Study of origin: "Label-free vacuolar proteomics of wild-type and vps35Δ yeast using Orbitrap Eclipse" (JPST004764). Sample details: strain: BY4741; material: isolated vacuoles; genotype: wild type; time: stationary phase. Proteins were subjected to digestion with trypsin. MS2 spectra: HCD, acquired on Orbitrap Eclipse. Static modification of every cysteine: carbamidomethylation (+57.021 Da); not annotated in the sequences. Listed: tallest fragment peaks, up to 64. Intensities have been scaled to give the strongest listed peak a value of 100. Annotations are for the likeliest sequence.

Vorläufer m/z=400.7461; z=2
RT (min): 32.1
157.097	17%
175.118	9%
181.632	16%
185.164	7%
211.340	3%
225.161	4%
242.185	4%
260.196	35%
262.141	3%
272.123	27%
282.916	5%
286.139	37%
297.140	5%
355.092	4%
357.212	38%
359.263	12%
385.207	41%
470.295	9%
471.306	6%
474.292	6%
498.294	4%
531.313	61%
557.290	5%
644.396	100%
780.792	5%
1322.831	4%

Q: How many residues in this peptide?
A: The peptide is 8 residues long.

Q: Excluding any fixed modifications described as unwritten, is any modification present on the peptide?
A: No reportable modification.

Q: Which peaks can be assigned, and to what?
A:
mz,ion
260.196,y2 +IK
359.263,y3 +V
474.292,y4 +D
531.313,y5 +G
644.396,y6 +L
157.097,b2 +GV
242.185,a3
272.123,GDV internal
286.139,LGD internal
385.207,VLGD internal

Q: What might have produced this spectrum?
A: GVLGDVIK
How sure: 0.99

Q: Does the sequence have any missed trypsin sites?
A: It has none.